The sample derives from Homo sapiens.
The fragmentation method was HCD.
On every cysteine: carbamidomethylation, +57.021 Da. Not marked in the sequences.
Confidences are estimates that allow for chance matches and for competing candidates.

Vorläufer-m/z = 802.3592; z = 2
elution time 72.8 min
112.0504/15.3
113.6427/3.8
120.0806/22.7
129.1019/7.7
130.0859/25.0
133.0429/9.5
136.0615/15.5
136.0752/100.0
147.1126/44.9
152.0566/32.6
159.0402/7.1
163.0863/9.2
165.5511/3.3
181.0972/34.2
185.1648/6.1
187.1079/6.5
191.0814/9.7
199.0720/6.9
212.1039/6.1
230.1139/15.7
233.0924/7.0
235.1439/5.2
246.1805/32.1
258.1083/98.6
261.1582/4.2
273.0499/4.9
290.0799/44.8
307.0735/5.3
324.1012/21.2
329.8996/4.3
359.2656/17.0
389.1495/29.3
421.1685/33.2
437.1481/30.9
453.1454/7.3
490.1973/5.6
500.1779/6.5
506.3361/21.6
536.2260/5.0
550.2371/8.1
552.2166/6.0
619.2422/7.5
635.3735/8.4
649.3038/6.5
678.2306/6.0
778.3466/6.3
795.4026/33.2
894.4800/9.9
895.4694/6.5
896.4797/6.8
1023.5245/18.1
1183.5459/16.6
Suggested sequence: [Carbamyl]-DVYCEVCEFLVK
P(correct): 99%
Error: -1.2 ppm; Matched intensity: 73%; Bond coverage: 11 of 11; Species: Homo sapiens; Measured neutral mass: 1602.704 Da; Order not shown by the fragments: none
Assigned peaks:
112.0504/15.3 unassigned
113.6427/3.8 unassigned
120.0806/22.7 imm(F)
129.1019/7.7 y1-H2O
130.0859/25.0 y1-NH3
133.0429/9.5 imm(C(cam))
136.0615/15.5 unassigned
136.0752/100.0 imm(Y)
147.1126/44.9 y1
152.0566/32.6 unassigned
159.0402/7.1 b1
163.0863/9.2 unassigned
165.5511/3.3 unassigned
181.0972/34.2 unassigned
185.1648/6.1 unassigned
187.1079/6.5 unassigned
191.0814/9.7 unassigned
199.0720/6.9 unassigned
212.1039/6.1 unassigned
230.1139/15.7 a2
233.0924/7.0 unassigned
235.1439/5.2 unassigned
246.1805/32.1 y2
258.1083/98.6 b2
261.1582/4.2 internal FL
273.0499/4.9 unassigned
290.0799/44.8 internal CE
307.0735/5.3 unassigned
324.1012/21.2 internal YC
329.8996/4.3 unassigned
359.2656/17.0 y3
389.1495/29.3 internal CEV
421.1685/33.2 b3
437.1481/30.9 internal CEF
453.1454/7.3 internal YCE
490.1973/5.6 unassigned
500.1779/6.5 unassigned
506.3361/21.6 y4
536.2260/5.0 unassigned
550.2371/8.1 unassigned
552.2166/6.0 unassigned
619.2422/7.5 unassigned
635.3735/8.4 y5
649.3038/6.5 unassigned
678.2306/6.0 unassigned
778.3466/6.3 unassigned
795.4026/33.2 y6
894.4800/9.9 y7
895.4694/6.5 unassigned
896.4797/6.8 unassigned
1023.5245/18.1 y8
1183.5459/16.6 y9